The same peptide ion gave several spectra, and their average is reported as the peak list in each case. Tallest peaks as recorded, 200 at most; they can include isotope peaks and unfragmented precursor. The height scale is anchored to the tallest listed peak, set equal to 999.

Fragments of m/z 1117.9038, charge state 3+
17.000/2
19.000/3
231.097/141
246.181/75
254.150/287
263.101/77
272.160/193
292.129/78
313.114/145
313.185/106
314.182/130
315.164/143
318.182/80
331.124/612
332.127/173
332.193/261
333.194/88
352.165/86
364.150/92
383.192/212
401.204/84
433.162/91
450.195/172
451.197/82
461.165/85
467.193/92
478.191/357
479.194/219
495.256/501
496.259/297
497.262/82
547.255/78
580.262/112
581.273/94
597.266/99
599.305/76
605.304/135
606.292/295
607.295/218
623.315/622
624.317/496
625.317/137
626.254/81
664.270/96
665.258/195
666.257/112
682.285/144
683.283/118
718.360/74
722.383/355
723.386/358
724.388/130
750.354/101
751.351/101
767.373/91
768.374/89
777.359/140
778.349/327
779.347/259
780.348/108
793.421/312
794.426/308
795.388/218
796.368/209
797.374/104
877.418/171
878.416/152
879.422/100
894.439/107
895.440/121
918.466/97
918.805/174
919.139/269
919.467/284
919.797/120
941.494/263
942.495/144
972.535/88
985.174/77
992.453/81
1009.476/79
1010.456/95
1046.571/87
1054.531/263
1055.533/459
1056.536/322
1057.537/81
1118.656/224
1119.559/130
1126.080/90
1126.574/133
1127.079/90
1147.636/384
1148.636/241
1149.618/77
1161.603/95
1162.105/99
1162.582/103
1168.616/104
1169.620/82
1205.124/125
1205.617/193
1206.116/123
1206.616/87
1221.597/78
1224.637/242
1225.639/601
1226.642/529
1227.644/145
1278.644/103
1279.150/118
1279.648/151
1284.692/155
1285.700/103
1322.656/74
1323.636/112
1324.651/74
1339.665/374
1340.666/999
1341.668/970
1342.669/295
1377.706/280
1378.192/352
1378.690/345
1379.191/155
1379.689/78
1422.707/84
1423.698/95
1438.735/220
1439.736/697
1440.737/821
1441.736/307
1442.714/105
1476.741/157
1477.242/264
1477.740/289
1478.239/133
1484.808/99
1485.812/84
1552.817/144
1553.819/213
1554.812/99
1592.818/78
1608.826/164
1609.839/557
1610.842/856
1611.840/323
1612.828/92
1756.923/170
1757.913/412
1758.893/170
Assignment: IT[Propionyl]EPTPTFSAC[Carbamidomethyl]FGAAFLSLHPTQYAEVLVK
Confidence: probable, 90%
Alternative assignments: none in contention
Modifications: propionylation on T2 and carbamidomethylation on C11
Intensity explained: 15%
Backbone bonds with an ion: 11 of 29
Protein: Phosphoenolpyruvate carboxykinase (ATP) (pckA, P22259)
Taxon: Escherichia coli
Order not shown by the fragments: I1-E3, P4-T5, P6-T7, C11-F12, G13-L17, S18-L19, P21-L28, V29-K30
Identified fragments: [(246.181, "y2"), (972.535, "y18(2+)"), (1126.080, "y20(2+)"), (1126.574, "y20(2+) iso1"), (1127.079, "y20(2+) iso2"), (1147.636, "y10"), (1148.636, "y10 iso1"), (1161.603, "y21(2+)"), (1162.105, "y21(2+) iso1"), (1205.124, "y22(2+)"), (1205.617, "y22(2+) iso1"), (1206.116, "y22(2+) iso2"), (1206.616, "y22(2+) iso3"), (1278.644, "y23(2+)"), (1279.150, "y23(2+) iso1"), (1279.648, "y23(2+) iso2"), (1284.692, "y11"), (1285.700, "y11 iso1"), (1377.706, "y25(2+)"), (1378.192, "y25(2+) iso1"), (1378.690, "y25(2+) iso2"), (1379.191, "y25(2+) iso3"), (1476.741, "y27(2+)"), (1477.242, "y27(2+) iso1"), (1477.740, "y27(2+) iso2"), (1478.239, "y27(2+) iso3"), (1484.808, "y13"), (1485.812, "y13 iso1")]

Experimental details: Sample source (organism): Escherichia coli. Fragmented by HCD.